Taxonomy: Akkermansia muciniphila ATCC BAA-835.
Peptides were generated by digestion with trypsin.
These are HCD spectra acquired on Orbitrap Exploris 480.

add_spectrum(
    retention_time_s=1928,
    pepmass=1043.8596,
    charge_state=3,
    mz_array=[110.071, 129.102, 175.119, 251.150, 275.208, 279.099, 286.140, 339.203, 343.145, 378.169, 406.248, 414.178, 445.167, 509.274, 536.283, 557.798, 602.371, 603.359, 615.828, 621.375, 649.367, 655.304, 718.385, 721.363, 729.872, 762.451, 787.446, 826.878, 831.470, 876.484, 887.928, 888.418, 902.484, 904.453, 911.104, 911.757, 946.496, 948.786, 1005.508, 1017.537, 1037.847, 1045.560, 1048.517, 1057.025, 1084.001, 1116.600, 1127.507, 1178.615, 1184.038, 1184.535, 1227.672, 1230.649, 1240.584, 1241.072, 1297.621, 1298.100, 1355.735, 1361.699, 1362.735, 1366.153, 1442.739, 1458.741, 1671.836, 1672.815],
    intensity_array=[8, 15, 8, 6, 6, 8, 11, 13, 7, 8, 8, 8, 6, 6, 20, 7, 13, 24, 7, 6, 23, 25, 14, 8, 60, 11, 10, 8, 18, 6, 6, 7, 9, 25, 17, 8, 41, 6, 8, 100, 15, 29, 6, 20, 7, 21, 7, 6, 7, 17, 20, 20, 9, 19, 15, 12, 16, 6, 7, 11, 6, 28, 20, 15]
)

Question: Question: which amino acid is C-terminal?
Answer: The residue is arginine (R).

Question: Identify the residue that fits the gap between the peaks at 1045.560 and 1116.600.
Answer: The step is 71.040; alanine (A) has residue mass 71.037 and matches it.

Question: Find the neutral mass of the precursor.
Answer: Multiplying (m/z − 1.00728) by 3 gives a neutral mass of 3128.557 Da.

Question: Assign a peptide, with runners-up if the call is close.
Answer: DYVIRQELPLQSNDPMNAVDLDTAQKR
Estimated probability: 0.99
Other candidates: none found

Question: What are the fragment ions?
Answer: y1 175.119, y5 603.359, y6 718.385, y7 831.470, y8 946.496, y9 1045.560, y10 1116.600, y11 1230.649, y11++ 615.828, y12 1361.699, y13 1458.741, y13++ 729.872, y16++ 887.928, y19++ 1057.025, b2 279.099, b3 378.169, b7 904.453, b8 1017.537, b8++ 509.274, b9++ 557.798, b10 1227.672, b11 1355.735, b14 1671.836, y13-NH3++ 721.363, y19-NH3++ 1048.517, p-H2O+++ 1037.847, int AVD 286.140, int PLQ 339.203, int PMN 343.145, int PMNA 414.178, int QSND 445.167, int PLQSND 655.304